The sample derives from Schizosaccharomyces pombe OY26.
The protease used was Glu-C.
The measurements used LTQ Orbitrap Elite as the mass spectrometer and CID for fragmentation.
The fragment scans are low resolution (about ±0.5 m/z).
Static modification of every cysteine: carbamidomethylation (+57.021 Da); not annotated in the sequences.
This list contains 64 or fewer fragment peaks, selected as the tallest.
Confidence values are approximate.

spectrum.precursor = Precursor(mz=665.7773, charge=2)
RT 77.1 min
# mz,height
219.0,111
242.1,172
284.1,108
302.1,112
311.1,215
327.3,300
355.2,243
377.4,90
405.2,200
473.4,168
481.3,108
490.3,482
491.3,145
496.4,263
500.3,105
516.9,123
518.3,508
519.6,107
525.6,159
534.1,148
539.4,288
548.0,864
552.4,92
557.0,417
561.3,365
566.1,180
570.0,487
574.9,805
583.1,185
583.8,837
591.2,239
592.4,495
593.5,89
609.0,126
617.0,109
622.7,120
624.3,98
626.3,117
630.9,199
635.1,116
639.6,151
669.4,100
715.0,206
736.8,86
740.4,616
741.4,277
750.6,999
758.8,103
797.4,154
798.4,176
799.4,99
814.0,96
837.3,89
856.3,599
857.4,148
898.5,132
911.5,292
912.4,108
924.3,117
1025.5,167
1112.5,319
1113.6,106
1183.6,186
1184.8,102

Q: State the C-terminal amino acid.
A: Residue: glutamate (E).

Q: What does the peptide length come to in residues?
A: 12 amino acid residues.

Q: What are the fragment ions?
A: {"y2": 219.0, "y6": 591.2, "y9": 898.5, "b2": 302.1, "b5": 669.4, "b6": 740.4, "b7": 797.4, "b8": 911.5, "b9": 1025.5, "b10": 1112.5, "b10++": 557.0, "b11": 1183.6, "b11++": 592.4, "b2-H2O": 284.1, "a3": 405.2, "b6 isotope": 741.4, "b8 isotope": 912.4, "b10 isotope": 1113.6}

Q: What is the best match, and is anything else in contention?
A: DWMHVAGNNSAE - 99%